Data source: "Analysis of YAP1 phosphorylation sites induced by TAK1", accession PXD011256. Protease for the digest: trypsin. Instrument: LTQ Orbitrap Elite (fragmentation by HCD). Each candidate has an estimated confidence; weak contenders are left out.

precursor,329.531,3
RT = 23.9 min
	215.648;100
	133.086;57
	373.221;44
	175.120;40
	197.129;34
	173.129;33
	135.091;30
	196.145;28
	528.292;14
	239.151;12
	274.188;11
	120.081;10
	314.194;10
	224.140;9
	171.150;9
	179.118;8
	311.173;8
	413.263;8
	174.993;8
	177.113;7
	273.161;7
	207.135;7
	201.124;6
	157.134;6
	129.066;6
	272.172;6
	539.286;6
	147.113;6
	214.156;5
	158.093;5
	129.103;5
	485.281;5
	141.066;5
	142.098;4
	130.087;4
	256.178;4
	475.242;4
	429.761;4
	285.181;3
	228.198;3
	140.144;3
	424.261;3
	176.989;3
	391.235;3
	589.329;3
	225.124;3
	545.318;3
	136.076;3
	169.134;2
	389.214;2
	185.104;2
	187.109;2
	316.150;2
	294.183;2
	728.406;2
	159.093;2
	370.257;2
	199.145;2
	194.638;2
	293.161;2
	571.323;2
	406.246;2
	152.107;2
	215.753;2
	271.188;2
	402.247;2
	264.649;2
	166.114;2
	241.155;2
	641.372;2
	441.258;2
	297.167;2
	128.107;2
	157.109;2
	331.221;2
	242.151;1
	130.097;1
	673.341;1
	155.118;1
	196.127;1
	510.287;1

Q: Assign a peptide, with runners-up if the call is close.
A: QLSLDVRR
Confidence: 0.99
Alternative assignments: -

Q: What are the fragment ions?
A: 157.109 (y1-H2O) | 158.093 (y1-NH3) | 166.114 (y2^2) | 173.129 (internal LS-CO) | 175.120 (y1) | 201.124 (internal LS) | 207.135 (y3-NH3^2) | 214.156 (a2) | 215.648 (y3^2) | 224.140 (b2-H2O) | 225.124 (b2-NH3) | 242.151 (b2) | 256.178 (internal VR) | 264.649 (y4-NH3^2) | 273.161 (y4^2) | 311.173 (b3-H2O) | 314.194 (y2-NH3) | 316.150 (internal SLD) | 331.221 (y2) | 373.221 (y6^2) | 413.263 (y3-NH3) | 424.261 (b4-H2O) | 429.761 (y7^2) | 528.292 (y4-NH3) | 539.286 (b5-H2O) | 545.318 (y4) | 641.372 (y5-NH3) | 728.406 (y6-NH3)

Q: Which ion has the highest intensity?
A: The ion at m/z 215.648 is y3^2, corresponding to the last 3 residues (VRR), charge 2+.

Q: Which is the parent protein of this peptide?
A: Suppressor of SWI4 1 homolog (PPAN, Q9NQ55), residues 45 to 52.

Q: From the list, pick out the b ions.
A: b2.

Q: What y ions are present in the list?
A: y1, y2, y3, y4, y6 and y7.